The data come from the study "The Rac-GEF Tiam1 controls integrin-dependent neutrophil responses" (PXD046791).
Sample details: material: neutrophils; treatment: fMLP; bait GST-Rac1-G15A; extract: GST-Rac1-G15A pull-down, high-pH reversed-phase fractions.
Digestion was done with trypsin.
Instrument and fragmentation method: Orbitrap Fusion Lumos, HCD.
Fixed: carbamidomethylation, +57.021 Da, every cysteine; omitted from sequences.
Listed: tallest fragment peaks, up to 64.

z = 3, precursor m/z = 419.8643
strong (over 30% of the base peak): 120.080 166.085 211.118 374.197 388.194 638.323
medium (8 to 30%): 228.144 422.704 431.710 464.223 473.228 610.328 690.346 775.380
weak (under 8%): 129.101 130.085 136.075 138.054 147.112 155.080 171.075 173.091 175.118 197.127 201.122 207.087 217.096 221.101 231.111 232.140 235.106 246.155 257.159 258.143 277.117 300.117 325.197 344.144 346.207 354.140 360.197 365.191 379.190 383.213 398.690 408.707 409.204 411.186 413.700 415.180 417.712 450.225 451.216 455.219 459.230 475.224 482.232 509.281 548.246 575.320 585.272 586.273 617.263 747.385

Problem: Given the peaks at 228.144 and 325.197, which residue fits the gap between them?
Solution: gap=97.053; residue=proline (P); residue mass=97.053

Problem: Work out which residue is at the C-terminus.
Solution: F, phenylalanine.

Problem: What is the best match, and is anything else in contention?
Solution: ARPPSEHSTEF
Match confidence: 99%
Other contenders: none

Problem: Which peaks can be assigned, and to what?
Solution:
* 120.08 = imm F
* 166.09 = y1
* 211.12 = b2-NH3
* 228.14 = b2
* 277.12 = y2-H2O
* 325.20 = b3
* 354.14 = int. SEH
* 379.19 = b7-H2O 2+
* 388.19 = b7 2+
* 411.19 = int. PPSE
* 422.70 = b8-H2O 2+
* 431.71 = b8 2+
* 473.23 = b9-H2O 2+
* 482.23 = b9 2+
* 509.28 = b5
* 548.25 = int. PPSEH
* 610.33 = a6
* 638.32 = b6
* 747.39 = a7
* 775.38 = b7

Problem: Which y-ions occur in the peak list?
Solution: y1.

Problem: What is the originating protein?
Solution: Unconventional myosin-If (Myo1f, P70248), residues 999 to 1009.